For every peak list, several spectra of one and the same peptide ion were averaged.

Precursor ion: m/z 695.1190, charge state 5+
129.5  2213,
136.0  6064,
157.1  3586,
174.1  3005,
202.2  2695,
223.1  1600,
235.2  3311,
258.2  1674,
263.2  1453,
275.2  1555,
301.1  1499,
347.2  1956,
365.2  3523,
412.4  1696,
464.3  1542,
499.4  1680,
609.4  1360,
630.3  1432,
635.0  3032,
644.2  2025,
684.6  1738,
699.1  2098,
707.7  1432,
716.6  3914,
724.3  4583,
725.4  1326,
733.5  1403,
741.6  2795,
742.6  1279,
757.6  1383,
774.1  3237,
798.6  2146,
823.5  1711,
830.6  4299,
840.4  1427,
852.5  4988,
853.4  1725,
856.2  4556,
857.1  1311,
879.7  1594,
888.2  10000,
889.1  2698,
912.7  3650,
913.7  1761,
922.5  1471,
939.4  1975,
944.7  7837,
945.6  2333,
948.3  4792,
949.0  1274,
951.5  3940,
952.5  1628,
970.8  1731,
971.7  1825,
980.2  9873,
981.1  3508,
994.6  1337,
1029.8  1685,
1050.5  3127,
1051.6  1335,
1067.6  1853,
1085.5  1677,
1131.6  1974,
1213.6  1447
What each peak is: y2 +QK = 275.2, y3 +H = 412.4, y4 +S = 499.4, y6 +YA = 733.5, y8 +NM(ox) = 994.6, y9 +H = 1131.6, y11++ +YH = 716.6, y12++ +D = 774.1, y13++ +I = 830.6, y14++ +D = 888.2, y15++ +I = 944.7, y15+++ = 630.3, y16++ +A = 980.2, y17++ +V = 1029.8, b2 +NS = 202.2, b3 +Y = 365.2, b4 +V = 464.3, b14++ = 757.6, y2-NH3 = 258.2, b3-H2O = 347.2, b16-H2O++ = 840.4, a2 = 174.1, Y immonium = 136.0
Matches:
#1 NSYVVPHSESADQVAIDIDYHHNM(ox)YASHQK (near certain)
Modifications: oxidation on M24
Formula: C150H219N43O51S
Backbone bonds with an ion: 16 of 29
Order taken from the database: N1-S2, V5-Q13, Y20-H21, N23-M24, Y25-A26, Q29-K30

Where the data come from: Sample origin: Zea mays. MS2 fragmentation method: HCD. Low-resolution MS/MS; allow 0.5 m/z on fragment masses.